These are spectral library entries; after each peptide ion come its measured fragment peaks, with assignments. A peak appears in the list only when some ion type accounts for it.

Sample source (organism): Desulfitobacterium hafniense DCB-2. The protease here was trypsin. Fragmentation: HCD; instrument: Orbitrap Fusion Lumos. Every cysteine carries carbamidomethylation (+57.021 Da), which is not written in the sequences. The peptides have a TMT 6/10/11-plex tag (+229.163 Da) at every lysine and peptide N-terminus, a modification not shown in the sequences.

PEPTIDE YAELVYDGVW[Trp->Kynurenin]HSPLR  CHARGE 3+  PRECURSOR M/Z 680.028
(110.0718;68) <imm. H>; (136.0764;51) <imm. Y>;
(175.1198;29) <y1>; (225.0994;15) <internal HS>;
(230.1713;70) <tag ion>; (385.2578;14) <y3>;
(393.2362;17) <b1>; (455.2625;8) <y4-NH3>;
(464.2718;18) <b2>; (472.2903;13) <y4>;
(565.3226;9) <a3>; (591.3351;22) <y5-H2O>;
(593.3164;100) <b3>; (609.3493;15) <y5>;
(706.4011;84) <b4>; (799.4256;20) <y6>;
(805.4713;34) <b5>; (955.5133;25) <y8>;
(1070.5427;36) <y9>; (1233.6049;27) <y10>
Est. probability: 0.90

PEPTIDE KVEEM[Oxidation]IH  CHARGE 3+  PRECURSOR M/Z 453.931
(102.0554;3) <imm. E>; (110.0718;57) <imm. H>;
(156.0775;100) <y1>; (230.1713;16) <tag ion>;
(269.1622;5) <y2>; (294.2194;5) <b1^2>;
(343.7539;6) <b2^2>; (408.2757;33) <b3^2>;
(432.5974;8) <precursor-CH4SO^3>; (432.9320;11) <precursor-CH4SO^3 M+1>;
(472.7975;95) <b4^2>; (546.3156;10) <b5^2>;
(587.4315;2) <b1>; (815.5456;3) <b3>;
(916.5921;3) <a4>; (944.5873;9) <b4>;
(1027.6240;5) <b5-CH4SO>
Est. probability: 0.98

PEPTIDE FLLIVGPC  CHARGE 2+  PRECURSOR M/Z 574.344
(179.0490;28) <y1>; (230.1709;50) <tag ion>;
(276.1025;100) <y2>; (333.1242;37) <y3>;
(377.2403;31) <b1>; (490.3262;73) <b2>;
(603.4095;97) <b3>; (716.4980;47) <b4>
Est. probability: 0.99

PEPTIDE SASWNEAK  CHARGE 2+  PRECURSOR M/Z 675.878
(159.0923;6) <imm. W>; (230.1711;100) <tag ion>;
(244.0940;3) <internal NE>; (289.2086;13) <a1>;
(301.1313;2) <internal WN>; (317.2039;29) <b1>;
(360.2463;13) <a2>; (370.2307;2) <b2-H2O>;
(376.2780;32) <y1>; (388.2414;25) <b2>;
(447.2788;13) <a3>; (447.3152;33) <y2>;
(457.2628;6) <b3-H2O>; (475.2740;33) <b3>;
(558.3472;4) <y3-H2O>; (576.3585;16) <y3>;
(633.3590;17) <a4>; (643.3433;5) <b4-H2O>;
(661.3539;16) <b4>; (666.8728;9) <precursor-H2O^2>;
(673.3750;3) <y4-NH3>; (690.4016;27) <y4>;
(747.4011;5) <a5>; (775.3970;25) <b5>;
(876.4406;9) <a6>; (876.4848;9) <y5>;
(886.4286;2) <b6-H2O>; (904.4402;37) <b6>;
(947.4817;4) <a7>; (963.5135;23) <y6>;
(975.4771;16) <b7>; (1034.5516;16) <y7>
Est. probability: 0.99

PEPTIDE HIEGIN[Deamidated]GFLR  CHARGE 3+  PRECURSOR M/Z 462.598
(102.0554;4) <imm. E>; (110.0717;2) <imm. H>;
(120.0813;12) <imm. F>; (158.0930;5) <y1-NH3>;
(175.1197;19) <y1>; (177.1029;3) <internal GF-CO>;
(184.1189;6) <b1^2>; (187.0720;1) <internal EG>;
(205.0980;2) <internal GF>; (230.1711;28) <tag ion>;
(233.1658;2) <internal FL-CO>; (240.6613;2) <b2^2>;
(261.1608;1) <internal FL>; (271.1776;10) <y2-NH3>;
(288.2043;6) <y2>; (300.1568;1) <internal IEG>;
(305.1831;5) <b3^2>; (318.1826;1) <internal GFL>;
(320.1255;7) <internal N[Deamidated]GF>; (333.6938;8) <b4^2>;
(339.2359;18) <a1>; (367.2310;100) <b1>;
(418.2468;2) <y3-NH3>; (435.2735;4) <y3>;
(452.3204;4) <a2>; (475.2686;3) <y4-NH3>;
(480.3156;17) <b2>; (492.2949;46) <y4>;
(581.3635;2) <a3>; (590.2958;11) <y5-NH3>;
(607.3222;51) <y5>; (609.3586;15) <b3>;
(638.3856;2) <a4>; (648.3696;1) <b4-H2O>;
(666.3803;24) <b4>; (720.4066;3) <y6>;
(777.4281;11) <y7>; (888.4604;1) <y8-H2O>;
(906.4707;4) <y8>
Est. probability: 0.99